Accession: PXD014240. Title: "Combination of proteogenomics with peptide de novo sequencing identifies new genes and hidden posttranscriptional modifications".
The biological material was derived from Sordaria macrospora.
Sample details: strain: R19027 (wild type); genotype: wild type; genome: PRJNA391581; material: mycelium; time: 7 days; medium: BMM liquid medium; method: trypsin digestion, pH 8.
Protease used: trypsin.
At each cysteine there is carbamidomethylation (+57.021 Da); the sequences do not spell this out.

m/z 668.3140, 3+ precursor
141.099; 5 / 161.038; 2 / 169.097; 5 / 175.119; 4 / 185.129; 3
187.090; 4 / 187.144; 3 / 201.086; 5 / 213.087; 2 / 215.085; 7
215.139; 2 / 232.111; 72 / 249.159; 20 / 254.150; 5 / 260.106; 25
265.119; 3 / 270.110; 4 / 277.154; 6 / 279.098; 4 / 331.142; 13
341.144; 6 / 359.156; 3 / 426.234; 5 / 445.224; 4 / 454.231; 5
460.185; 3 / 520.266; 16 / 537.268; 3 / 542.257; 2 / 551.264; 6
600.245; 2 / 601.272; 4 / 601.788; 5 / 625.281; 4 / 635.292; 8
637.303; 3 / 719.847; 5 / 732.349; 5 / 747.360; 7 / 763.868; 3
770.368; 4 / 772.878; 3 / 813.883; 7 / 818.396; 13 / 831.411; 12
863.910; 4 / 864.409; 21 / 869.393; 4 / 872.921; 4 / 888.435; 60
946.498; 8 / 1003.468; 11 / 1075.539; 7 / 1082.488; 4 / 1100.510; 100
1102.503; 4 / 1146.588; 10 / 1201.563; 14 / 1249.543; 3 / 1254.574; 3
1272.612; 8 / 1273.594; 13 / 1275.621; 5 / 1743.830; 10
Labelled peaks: 175.12 y1+, 185.13 int IA, 187.14 int TI-CO, 201.09 int AE, 213.09 int PD, 215.14 int TI, 232.11 a2+, 254.15 int GPV, 260.11 b2+, 270.11 int PDG, 331.14 b3+, 359.16 int AEGT, 460.19 b4+, 520.27 y4+, 600.25 b6-H2O+, 635.29 y5+, 763.87 y15-NH3++, 831.41 y7+, 863.91 y17-NH3++, 888.44 y8+, 1003.47 y9+, 1100.51 y10+, 1201.56 y11+, 1743.83 y17+
ID: CVAEGTIATPDGPVDCKGR
Est. probability: 99%
Next best: none in contention
Calculated mass: 2001.9248 Da
Precursor mass error: -2.3 ppm
Share of listed intensity explained: 62%
Source protein: Survival factor 1 (SMACR_01812, A0A8S9A091)
Protein positions: 188-206
Precursor neutral mass: 2001.920 Da
Order not shown by the fragments: C1-V2, G5-A8, P13-V14, C16-G18